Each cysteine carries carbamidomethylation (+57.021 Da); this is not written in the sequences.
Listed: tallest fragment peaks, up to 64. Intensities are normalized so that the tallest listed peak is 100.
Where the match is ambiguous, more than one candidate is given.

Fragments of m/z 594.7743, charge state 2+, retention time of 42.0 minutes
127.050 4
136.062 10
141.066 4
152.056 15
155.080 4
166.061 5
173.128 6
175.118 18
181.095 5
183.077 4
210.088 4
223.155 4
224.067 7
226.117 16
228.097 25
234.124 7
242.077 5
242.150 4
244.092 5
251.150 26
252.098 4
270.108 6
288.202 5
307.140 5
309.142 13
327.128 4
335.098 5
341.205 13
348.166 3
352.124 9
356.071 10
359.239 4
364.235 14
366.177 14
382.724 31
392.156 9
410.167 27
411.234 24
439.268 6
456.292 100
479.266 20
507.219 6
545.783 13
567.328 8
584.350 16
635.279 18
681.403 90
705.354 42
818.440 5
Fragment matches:
| m/z | ion |
|---|---|
| 175.118 | y1 |
| 288.202 | y2 |
| 359.239 | y3 |
| 456.292 | y4 |
| 584.350 | y5 |
| 681.403 | y6 |
| 341.205 | y6++ |
| 183.077 | b2 |
| 270.108 | b3 |
| 327.128 | b4 |
| 439.268 | y4-NH3 |
| 567.328 | y5-NH3 |
| 382.724 | y7-H3PO4++ |
| 411.234 | y8-H3PO4++ |
| 252.098 | b3-H2O |
| 410.167 | b5-H3PO4 |
| 507.219 | b6-H3PO4 |
| 635.279 | b7-H3PO4 |
| 155.080 | a2 |
| 545.783 | precursor-H3PO4++ |
| 226.117 | internal-PQ |
Best match: [Gln->pyro-Glu]-QASGT[Phospho]PQPALR (99%)
Mods: cyclisation to pyroglutamate on the N-terminus and phosphorylation on T5; Chemical formula: C47H78N15O19P; Mass error: +0.4 ppm; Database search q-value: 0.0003; Protein match: Pleckstrin homology-like domain family B member 2 (PHLDB2, Q86SQ0); Protein positions: 400-410; Species: Homo sapiens

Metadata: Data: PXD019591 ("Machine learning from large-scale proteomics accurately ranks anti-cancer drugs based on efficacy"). The biological material was derived from Homo sapiens. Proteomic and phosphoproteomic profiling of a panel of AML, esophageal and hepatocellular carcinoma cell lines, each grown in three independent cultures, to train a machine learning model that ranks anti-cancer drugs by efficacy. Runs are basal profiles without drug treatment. Sample conditions: material: cancer cell line. Peptides were generated by digestion with trypsin. The measurements were made on Q Exactive Plus.